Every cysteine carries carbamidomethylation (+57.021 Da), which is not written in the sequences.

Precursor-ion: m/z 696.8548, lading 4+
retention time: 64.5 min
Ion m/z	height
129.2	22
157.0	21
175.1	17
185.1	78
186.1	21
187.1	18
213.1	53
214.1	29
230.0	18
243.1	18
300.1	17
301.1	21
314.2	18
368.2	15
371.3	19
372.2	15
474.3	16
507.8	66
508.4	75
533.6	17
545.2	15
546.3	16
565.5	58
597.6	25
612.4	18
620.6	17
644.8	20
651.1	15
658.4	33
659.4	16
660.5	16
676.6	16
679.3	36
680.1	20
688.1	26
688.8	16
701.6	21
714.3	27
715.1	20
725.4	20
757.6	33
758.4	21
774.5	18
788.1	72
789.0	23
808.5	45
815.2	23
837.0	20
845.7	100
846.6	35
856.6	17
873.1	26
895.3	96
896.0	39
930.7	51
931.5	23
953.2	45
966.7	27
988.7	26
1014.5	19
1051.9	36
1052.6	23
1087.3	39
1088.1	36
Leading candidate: VLADNVAGNAAVDFANIDKAPEERER
Posterior probability: 99%
PTMs: none
Formula: C118H190N36O42
Theoretical neutral mass: 2783.3838 Da
Precursor mass error: +2.2 ppm
Backbone bonds with an ion: 12 of 25
From protein: Elongation factor Tu (tuf, A0A147J9N6)
Residues: 35-60
Order not shown by the fragments: V1-L2, A3-V6, G8-A10, A15-I17, K19-A20, P21-E25
Peaks accounted for: 157.0 (y1-H2O); 175.1 (y1); 185.1 (a2); 213.1 (b2); 507.8 (y8++); 565.5 (y9++); 612.4 (b6); 679.3 (b14++); 701.6 (y19+++); 788.1 (y13++); 815.2 (y6); 845.7 (y14++); 895.3 (y15++); 930.7 (y16++); 1014.5 (y8); 1051.9 (y19++); 1087.3 (y20++)

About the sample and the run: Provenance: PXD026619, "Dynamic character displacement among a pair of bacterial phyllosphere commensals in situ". Species listed for the study: Rhizobium sp. Leaf68 and Sphingomonas sp. Leaf257. Protease for the digest: trypsin. Data were collected with HCD fragmentation on Orbitrap Fusion. Low-resolution MS/MS; allow 0.5 m/z on fragment masses.